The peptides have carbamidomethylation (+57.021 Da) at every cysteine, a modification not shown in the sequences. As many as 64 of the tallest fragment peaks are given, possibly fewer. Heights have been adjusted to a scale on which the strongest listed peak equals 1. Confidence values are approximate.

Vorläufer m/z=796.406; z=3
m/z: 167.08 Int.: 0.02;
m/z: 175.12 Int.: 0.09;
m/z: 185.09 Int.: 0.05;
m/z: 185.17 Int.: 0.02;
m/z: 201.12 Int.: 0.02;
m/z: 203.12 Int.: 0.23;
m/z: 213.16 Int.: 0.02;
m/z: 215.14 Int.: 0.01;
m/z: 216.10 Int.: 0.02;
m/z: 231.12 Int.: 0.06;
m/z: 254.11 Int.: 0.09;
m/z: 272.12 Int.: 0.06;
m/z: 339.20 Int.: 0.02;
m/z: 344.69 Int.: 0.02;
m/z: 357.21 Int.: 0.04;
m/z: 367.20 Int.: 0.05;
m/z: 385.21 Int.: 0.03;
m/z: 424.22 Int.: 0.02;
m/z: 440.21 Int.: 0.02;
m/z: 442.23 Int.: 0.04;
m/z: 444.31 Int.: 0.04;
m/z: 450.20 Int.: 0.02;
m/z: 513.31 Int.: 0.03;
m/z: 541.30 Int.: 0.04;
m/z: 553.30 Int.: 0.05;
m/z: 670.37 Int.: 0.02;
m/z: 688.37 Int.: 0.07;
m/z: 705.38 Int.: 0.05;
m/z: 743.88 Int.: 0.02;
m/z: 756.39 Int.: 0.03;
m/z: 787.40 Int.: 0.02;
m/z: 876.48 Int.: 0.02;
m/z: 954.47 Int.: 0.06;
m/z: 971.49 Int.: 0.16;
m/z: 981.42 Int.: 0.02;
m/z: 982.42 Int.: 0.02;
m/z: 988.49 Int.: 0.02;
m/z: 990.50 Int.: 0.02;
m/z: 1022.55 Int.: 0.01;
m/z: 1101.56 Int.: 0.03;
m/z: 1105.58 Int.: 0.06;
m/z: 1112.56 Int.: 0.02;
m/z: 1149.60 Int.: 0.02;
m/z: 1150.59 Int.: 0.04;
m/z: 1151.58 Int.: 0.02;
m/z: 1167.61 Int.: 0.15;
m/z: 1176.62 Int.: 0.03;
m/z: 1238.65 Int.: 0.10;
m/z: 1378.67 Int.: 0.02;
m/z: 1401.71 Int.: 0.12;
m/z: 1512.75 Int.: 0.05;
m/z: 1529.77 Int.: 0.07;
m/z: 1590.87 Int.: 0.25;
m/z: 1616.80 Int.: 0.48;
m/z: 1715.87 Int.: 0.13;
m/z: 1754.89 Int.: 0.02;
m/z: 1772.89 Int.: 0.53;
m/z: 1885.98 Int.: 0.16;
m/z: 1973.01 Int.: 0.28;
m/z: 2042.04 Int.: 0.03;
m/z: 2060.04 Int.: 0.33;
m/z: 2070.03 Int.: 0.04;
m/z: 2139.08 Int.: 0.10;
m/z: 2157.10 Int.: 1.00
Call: MVPSSLGVSQYAPVPADEDLRR (high)
PTMs: none
Formula: C103H167N29O34S
Calculated mass: 2386.1951 Da
Matched intensity: 84%
Backbone bonds with an ion: 15 of 21
Protein match: Thiamine pyrophosphate-containing protein YdaP (ydaP, A0ABY3YWH3)
Residues: 179-200
Taxon: Streptomyces rimosus
Peaks accounted for: int PS-H2O at 167.08 | y_1 at 175.12 | int PS at 185.09 | int SL at 201.12 | a_2 at 203.12 | int SQ at 216.10 | b_2 at 231.12 | int PSS-H2O at 254.11 | int PSS at 272.12 | y_5 2+ at 344.69 | int SLGV at 357.21 | int PSSL at 385.21 | int PSSLG at 442.23 | y_3 at 444.31 | int SQYA at 450.20 | int PSSLGV at 541.30 | y_5-H2O at 670.37 | y_5 at 688.37 | y_13-H2O 2+ at 756.39 | y_8-NH3 at 954.47 | y_8 at 971.49 | y_10-H2O at 1149.60 | y_10-NH3 at 1150.59 | y_10 at 1167.61 | y_11 at 1238.65 | y_12 at 1401.71 | y_13-NH3 at 1512.75 | y_13 at 1529.77 | y_14 at 1616.80 | y_15 at 1715.87 | y_16-H2O at 1754.89 | y_16 at 1772.89 | y_17 at 1885.98 | y_18 at 1973.01 | y_19-H2O at 2042.04 | y_19 at 2060.04 | y_20-H2O at 2139.08 | y_20 at 2157.10

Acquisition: Origin (species): Streptomyces rimosus subsp. rimosus. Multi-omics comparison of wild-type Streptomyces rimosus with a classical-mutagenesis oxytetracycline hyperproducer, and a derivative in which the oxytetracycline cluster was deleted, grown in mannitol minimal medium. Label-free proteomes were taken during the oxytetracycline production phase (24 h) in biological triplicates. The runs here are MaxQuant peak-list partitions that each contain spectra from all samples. Sample conditions: material: cells. The sample was digested using trypsin. Acquisition instrument: Q Exactive HF. Processing: isotope clusters collapsed and converted to charge 1; other peaks left as measured.